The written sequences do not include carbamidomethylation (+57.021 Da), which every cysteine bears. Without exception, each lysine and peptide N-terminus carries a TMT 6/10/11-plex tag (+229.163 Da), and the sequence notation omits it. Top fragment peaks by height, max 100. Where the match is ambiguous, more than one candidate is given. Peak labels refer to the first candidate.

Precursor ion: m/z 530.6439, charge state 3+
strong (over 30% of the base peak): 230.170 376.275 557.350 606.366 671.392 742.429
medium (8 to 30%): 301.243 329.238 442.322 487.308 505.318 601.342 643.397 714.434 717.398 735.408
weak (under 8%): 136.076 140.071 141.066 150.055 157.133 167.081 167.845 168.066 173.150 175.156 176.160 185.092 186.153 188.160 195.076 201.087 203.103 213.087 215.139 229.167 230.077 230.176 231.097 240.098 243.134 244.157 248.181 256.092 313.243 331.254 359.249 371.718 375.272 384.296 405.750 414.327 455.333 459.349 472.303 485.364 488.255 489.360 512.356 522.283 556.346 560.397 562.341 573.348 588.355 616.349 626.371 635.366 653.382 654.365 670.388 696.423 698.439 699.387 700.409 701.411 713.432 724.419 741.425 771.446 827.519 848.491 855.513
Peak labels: 376.275 = y1 +K, 505.318 = y2 +E, 606.366 = y3 +T, 735.408 = y4 +E, 848.491 = y5 +I, 329.238 = b1 +V, 442.322 = b2 +L, 557.350 = b3 +D, 671.392 = b4 +N, 742.429 = b5 +A, 855.513 = b6 +I, 359.249 = y1-NH3, 487.308 = y2-H2O, 244.157 = y2-H2O^2, 588.355 = y3-H2O, 717.398 = y4-H2O, 653.382 = b4-H2O, 654.365 = b4-NH3, 724.419 = b5-H2O, 301.243 = a1, 414.327 = a2, 643.397 = a4, 714.434 = a5, 827.519 = a6, 203.103 = ET-CO internal, 213.087 = ET-H2O internal, 215.139 = IE-CO internal, 230.077 = DN internal, 231.097 = ET internal, 243.134 = IE internal, 230.170 = tag ion
Interpretation: VLDNAIETEK
Probability correct: 0.99
Runners-up: n/a
Mods: only the fixed ones
Molecular formula: C64[13C]8H122N14[15N]2O23
Monoisotopic mass: 1588.9078 Da
Bond coverage: 9 of 9
Protein match: Spectrin beta chain, non-erythrocytic 1 (SPTBN1, Q01082)
Residues: 293-302
Organism: Homo sapiens
Observed mass: 1588.910 Da
Order not shown by the fragments: none

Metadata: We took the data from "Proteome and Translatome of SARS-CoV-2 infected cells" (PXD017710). Sample organism: Homo sapiens. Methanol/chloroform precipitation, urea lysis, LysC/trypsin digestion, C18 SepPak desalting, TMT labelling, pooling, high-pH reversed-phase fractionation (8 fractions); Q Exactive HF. Sample conditions: run type: fraction series; material: cells; fraction: 3. Proteins were digested with trypsin. Recorded with HCD fragmentation (instrument: Q Exactive HF).